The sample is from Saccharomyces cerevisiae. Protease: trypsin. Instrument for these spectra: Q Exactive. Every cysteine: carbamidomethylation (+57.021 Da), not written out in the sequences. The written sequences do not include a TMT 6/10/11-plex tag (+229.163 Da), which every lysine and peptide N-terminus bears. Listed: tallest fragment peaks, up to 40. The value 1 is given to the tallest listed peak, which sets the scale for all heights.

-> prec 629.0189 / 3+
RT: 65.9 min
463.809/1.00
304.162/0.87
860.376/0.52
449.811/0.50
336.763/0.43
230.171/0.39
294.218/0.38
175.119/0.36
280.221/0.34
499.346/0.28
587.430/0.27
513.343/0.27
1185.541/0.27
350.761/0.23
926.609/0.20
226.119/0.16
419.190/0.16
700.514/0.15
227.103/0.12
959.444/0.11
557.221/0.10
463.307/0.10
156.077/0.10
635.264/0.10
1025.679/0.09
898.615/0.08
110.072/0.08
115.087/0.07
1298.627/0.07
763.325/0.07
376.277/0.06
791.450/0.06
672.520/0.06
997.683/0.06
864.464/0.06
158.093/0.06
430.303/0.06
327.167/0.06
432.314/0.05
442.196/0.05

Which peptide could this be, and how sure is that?
KIPEVPQTDDER, 99%

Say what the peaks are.
y1-NH3 = 158.093 | y1 = 175.119 | internal PQ = 226.119 | internal PE = 227.103 | intact tag = 230.171 | b1²⁺ = 294.218 | y2 = 304.162 | internal PQT = 327.167 | b2²⁺ = 350.761 | y3 = 419.190 | internal PQTD = 442.196 | b4²⁺ = 463.809 | b5²⁺ = 513.343 | internal PQTDD = 557.221 | b1 = 587.430 | y5 = 635.264 | a2 = 672.520 | b2 = 700.514 | y6 = 763.325 | b10²⁺ = 791.450 | y7 = 860.376 | a4 = 898.615 | b4 = 926.609 | y8 = 959.444 | a5 = 997.683 | b5 = 1025.679 | y10 = 1185.541 | y11 = 1298.627

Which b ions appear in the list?
b1, b2, b4, b5 and b10.

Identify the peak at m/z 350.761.
m/z 350.761, ion b2²⁺, the first 2 residues (KI), charge 2+.

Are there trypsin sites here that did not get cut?
Total missed: 1 (after K1).

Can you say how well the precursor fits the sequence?
The deviation from the calculated m/z of 629.0192 is -0.5 ppm.